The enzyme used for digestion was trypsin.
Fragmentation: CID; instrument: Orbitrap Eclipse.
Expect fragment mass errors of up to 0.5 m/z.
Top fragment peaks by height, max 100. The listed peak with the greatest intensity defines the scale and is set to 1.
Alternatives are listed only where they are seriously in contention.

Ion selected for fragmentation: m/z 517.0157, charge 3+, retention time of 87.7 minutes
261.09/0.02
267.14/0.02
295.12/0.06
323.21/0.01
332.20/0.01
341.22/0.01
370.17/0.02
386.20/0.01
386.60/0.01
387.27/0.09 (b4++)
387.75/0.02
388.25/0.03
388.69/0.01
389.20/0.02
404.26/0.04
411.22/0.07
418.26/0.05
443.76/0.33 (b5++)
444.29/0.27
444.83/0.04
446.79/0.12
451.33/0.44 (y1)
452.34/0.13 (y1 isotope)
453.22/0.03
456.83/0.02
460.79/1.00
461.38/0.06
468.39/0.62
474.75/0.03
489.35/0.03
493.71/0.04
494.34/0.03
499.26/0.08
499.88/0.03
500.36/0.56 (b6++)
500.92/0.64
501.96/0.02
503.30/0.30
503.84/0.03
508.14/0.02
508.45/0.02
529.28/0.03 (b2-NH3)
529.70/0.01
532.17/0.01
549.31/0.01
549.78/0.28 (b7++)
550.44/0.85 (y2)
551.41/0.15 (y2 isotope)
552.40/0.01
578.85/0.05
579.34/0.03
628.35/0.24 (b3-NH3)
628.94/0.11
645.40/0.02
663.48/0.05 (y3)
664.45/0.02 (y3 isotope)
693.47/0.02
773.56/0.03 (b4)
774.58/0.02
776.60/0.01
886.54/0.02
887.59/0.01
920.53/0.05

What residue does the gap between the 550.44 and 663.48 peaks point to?
The observed gap, 113.04, agrees with the residue mass of leucine or isoleucine (L/I), 113.08.

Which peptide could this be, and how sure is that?
(+304.21)-QIVQLLVK(+304.21)
Certainty: 99%

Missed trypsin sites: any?
No.

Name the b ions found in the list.
b4, b5, b6 and b7.